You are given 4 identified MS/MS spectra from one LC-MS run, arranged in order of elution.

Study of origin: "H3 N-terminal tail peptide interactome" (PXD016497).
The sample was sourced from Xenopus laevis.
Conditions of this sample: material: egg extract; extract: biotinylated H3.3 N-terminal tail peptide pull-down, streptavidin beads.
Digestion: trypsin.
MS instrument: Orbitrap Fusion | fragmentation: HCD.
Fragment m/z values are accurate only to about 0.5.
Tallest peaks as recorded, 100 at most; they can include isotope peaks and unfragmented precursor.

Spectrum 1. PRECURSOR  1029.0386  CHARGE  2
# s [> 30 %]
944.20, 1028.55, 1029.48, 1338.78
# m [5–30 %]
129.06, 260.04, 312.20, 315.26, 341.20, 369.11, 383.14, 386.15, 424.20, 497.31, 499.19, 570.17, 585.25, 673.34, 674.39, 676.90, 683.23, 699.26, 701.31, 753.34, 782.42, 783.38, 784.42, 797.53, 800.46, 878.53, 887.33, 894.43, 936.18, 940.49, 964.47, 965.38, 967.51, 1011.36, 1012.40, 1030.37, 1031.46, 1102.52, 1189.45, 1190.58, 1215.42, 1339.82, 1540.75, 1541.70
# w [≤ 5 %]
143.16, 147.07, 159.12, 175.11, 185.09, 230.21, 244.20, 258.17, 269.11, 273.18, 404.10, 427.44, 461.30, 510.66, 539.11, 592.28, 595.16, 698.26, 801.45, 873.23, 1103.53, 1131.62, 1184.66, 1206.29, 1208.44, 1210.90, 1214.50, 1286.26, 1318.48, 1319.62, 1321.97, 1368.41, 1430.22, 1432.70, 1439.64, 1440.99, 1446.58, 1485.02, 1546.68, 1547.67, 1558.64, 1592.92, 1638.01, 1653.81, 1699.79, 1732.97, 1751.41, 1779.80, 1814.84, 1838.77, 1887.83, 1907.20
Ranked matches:
#1 MQGSITTPGSIALSQAQAPAK | 0.99
PTMs: none
Calculated mass: 2056.0623 Da
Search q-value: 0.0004
Order not fixed by the main ion series: M1-Q2, G3-S4, P8-G9, S10-L13, S14-Q15, A16-A18, P19-A20
Interpreted peaks:
| m/z | ion |
|---|---|
| 1338.78 | y14 |
| 1339.82 | y14 isotope |
| 967.51 | y10-NH3 |
| 800.46 | y8 |
| 783.38 | y8-NH3 |
| 701.31 | b7-H2O |
| 782.42 | y8-H2O |
| 386.15 | y4 or b4-H2O |
| 315.26 | y3 |
| 369.11 | y4-NH3 |
| 129.06 | y1-H2O |
| 499.19 | b5-H2O |
| 1540.75 | y16 |
| 497.31 | y5-NH3 |
| 585.25 | y6 |
| 1541.70 | y16 isotope |
| 260.04 | b2 |
| 801.45 | y8 isotope |
| 404.10 | b4 |
| 1439.64 | y15 |
| 1184.66 | y12 |
| 147.07 | y1 |

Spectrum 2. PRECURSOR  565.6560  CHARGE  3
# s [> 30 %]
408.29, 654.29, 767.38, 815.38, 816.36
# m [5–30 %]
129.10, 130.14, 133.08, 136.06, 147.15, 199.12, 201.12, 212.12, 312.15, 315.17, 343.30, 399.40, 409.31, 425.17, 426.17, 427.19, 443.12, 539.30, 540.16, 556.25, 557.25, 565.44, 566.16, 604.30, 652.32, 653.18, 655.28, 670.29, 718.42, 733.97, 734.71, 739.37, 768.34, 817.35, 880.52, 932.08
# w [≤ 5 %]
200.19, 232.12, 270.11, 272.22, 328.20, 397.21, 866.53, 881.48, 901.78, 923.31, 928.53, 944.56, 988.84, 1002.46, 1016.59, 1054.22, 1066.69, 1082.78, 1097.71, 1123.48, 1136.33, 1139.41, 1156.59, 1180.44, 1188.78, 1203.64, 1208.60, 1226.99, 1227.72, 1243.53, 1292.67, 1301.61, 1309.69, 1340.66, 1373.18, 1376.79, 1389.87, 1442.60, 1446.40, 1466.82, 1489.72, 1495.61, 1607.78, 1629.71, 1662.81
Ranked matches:
#1 KVDPVDLLPNCQLLK | 0.99
PTMs: none
Calculated mass: 1693.9437 Da
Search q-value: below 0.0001
Order not fixed by the main ion series: K1-V2, P4-V5, P9-N10, C11-L14
Interpreted peaks:
| m/z | ion |
|---|---|
| 815.38 | y7 |
| 767.38 | b7 |
| 654.29 | b6 |
| 816.36 | y7 isotope |
| 408.29 | y7++ |
| 768.34 | b7 isotope |
| 655.28 | b6 isotope |
| 718.42 | y6 or b13++ |
| 343.30 | b3 |
| 315.17 | a3 |
| 539.30 | b5 |
| 129.10 | y1-H2O |
| 734.71 | y13++ |
| 604.30 | y5 |
| 147.15 | y1 |
| 880.52 | b8 |
| 881.48 | b8 isotope |
| 270.11 | b5++ |
| 928.53 | y8 |
| 1156.59 | y10 |

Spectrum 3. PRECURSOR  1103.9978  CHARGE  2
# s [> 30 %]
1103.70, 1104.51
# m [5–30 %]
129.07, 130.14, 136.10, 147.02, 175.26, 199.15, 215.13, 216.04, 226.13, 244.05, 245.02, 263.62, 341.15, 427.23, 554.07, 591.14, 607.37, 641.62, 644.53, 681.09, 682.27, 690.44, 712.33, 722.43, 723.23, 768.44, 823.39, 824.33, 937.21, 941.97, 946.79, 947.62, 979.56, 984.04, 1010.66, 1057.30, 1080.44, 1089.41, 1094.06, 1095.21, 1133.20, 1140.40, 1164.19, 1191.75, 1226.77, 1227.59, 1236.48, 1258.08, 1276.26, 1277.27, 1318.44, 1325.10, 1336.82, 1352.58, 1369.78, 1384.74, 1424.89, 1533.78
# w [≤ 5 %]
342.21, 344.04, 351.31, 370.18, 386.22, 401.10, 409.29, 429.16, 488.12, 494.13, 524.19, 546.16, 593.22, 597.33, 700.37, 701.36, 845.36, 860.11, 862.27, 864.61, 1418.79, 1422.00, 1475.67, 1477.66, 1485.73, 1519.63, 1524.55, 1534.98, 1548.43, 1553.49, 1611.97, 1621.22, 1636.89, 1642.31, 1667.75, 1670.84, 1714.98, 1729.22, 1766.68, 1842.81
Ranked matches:
#1 SKYDDITPEDIM[+15.9949]SAAM[+15.9949]YPK | 0.99
PTMs: oxidation on M12 and oxidation on M16
Calculated mass: 2205.9810 Da
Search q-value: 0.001
Order not fixed by the main ion series: S1-K2, Y3-D4, D5-I6, E9-A15, M16-Y17
Interpreted peaks:
| m/z | ion |
|---|---|
| 129.07 | y1-H2O |
| 244.05 | y2 |
| 136.10 | imm(Y) |
| 1095.21 | precursor-H2O++ |
| 226.13 | y2-H2O |
| 823.39 | b7 |
| 591.14 | b5-H2O |
| 722.43 | b6 |
| 147.02 | y1 |
| 1384.74 | y12 |
| 216.04 | b2 |
| 554.07 | y4 |
| 199.15 | b2-NH3 |
| 644.53 | y11++ |
| 607.37 | y5-H2O |
| 824.33 | b7 isotope |
| 1485.73 | y13 |
| 494.13 | b4 |
| 351.31 | a3 |
| 1636.89 | b15-NH3 |

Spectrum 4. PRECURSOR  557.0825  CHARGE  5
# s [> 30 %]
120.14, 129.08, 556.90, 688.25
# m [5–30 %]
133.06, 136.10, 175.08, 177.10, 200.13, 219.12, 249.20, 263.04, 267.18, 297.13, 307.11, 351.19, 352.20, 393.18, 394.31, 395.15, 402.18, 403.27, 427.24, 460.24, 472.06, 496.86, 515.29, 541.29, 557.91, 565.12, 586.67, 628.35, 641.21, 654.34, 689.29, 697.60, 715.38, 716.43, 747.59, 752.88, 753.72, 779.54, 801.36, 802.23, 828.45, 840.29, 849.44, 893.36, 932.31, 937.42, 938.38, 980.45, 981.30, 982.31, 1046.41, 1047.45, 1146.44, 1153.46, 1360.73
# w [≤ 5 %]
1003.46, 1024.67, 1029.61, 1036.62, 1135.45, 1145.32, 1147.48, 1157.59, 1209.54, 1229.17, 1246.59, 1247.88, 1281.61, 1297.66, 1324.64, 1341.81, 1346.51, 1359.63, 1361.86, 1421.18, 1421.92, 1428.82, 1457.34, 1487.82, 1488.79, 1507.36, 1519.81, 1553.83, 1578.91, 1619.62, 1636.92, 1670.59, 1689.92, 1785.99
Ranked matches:
#1 SGFFSPAKPDLFKDVVNMLFNHDR | 0.99
PTMs: none
Calculated mass: 2780.3745 Da
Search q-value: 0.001
Order not fixed by the main ion series: S1-S5, P6-K8, D10-F12, D14-V15
Interpreted peaks:
| m/z | ion |
|---|---|
| 688.25 | y5 |
| 120.14 | imm(F) |
| 980.45 | y16++ |
| 541.29 | y4 |
| 1046.41 | y8 |
| 689.29 | y5 isotope |
| 175.08 | y1 |
| 801.36 | y6 |
| 427.24 | y3 |
| 932.31 | y7 |
| 654.34 | y16+++ |
| 752.88 | y19+++ |
| 496.86 | y12+++ |
| 460.24 | b9++ |
| 1359.63 | y11 |
| 1145.32 | y9 |
| 1029.61 | y8-NH3 |
| 1246.59 | b22++ |
| 1487.82 | y12 |
| 1636.92 | b15 |